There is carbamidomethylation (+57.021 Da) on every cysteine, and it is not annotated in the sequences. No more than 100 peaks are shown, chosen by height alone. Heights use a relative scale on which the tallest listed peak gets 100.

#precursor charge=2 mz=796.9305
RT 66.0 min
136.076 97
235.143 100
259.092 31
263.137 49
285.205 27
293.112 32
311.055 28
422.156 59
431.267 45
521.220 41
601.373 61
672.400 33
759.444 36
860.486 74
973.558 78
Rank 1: VYEEVLTSAGLGQVK [99%]
Modified residues: none
Calculated monoisotopic mass: 1591.8457 Da
Precursor mass error: +0.4 ppm
Explained intensity: 93%
Backbone bonds with an ion: 8 of 14
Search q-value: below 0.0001
From protein: Diaminopimelate decarboxylase (lysA, A0A0H2ZPJ5)
Species: Streptococcus pneumoniae
Measured neutral mass: 1591.846 Da
Fragment annotation: y4 at 431.267, y6 at 601.373, y7 at 672.400, y8 at 759.444, y9 at 860.486, y10 at 973.558, b2 at 263.137, b4 at 521.220, a2 at 235.143, int(EE) at 259.092, int(YE) at 293.112, int(YEE) at 422.156, immonium Y at 136.076

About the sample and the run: The study covers Streptococcus pneumoniae TIGR4 and Streptococcus pneumoniae D39. Peptides were produced with trypsin as the protease. Data were collected on Q Exactive HF.